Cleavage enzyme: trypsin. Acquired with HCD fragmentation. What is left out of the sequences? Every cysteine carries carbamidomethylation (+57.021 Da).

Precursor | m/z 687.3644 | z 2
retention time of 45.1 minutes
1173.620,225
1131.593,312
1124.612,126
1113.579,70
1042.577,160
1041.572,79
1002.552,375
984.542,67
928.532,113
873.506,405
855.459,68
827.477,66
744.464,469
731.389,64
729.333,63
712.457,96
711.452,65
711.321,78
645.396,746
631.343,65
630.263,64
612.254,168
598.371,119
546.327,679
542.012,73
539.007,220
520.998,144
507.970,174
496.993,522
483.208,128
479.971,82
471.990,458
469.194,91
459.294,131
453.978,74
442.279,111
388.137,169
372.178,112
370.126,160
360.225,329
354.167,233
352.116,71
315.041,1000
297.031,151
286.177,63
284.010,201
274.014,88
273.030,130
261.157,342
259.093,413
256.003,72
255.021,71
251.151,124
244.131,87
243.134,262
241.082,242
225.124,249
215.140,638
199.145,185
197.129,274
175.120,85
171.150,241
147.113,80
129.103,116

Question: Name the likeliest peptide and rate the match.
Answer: ELEEQ(+0.98)VVSVVNK (99%)

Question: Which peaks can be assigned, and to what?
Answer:
y1-H2O	129.103
y1	147.113
a2	215.140
b2-H2O	225.124
int EE-H2O	241.082
b2	243.134
y2-NH3	244.131
int EE	259.093
y2	261.157
int VVS	286.177
b3-H2O	354.167
y3	360.225
int EEQ(+0.98)-H2O	370.126
b3	372.178
int EEQ(+0.98)	388.137
y4	459.294
b4-H2O	483.208
y5	546.327
b5-H2O	612.254
b5	630.263
y6	645.396
b6-H2O	711.321
b6	729.333
y7	744.464
y8	873.506
y9-H2O	984.542
y9	1002.552
b10	1113.579
y10	1131.593
Further peaks fit a co-eluting peptide: VVMNTDLGVGPIR, 2+, precursor 685.88. Ions: y1 175.120, b2 199.145, y4 442.279, y6 598.371, y7 711.452, y10 1041.572